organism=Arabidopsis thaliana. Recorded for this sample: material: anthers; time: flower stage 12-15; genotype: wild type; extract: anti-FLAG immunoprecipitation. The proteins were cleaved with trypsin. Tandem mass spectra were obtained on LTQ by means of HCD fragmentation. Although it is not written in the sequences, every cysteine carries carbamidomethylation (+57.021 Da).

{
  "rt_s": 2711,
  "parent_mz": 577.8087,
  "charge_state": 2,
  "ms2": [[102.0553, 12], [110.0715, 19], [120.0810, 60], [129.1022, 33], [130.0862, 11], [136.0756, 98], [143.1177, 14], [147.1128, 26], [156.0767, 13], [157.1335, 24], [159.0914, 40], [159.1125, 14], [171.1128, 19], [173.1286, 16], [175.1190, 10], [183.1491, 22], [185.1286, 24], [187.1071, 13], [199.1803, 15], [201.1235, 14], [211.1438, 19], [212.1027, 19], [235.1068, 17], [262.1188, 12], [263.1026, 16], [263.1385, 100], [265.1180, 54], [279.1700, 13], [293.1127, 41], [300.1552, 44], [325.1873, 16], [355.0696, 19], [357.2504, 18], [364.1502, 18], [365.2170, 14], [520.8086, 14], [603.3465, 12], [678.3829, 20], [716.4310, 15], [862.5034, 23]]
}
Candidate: YEAIAEIFAK, 99%
Modified residues: none; Elemental formula: C55H83N11O16; Calculated monoisotopic mass: 1153.6019 Da; Precursor mass error: +0.8 ppm; Explained intensity: 42%; Cleavages seen: 5 of 9; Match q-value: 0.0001; Order not shown by the fragments: Y1-E2, A5-I7, F8-A9
Peaks accounted for: imm(Y) (136.08), imm(F) (120.08), a2 (265.12), b2 (293.11), y1-H2O (129.10), y1 (147.11), y8 (862.50), y6 (678.38), b3 (364.15), y3 (365.22), y2-NH3 (201.12), imm(E) (102.06), y1-NH3 (130.09)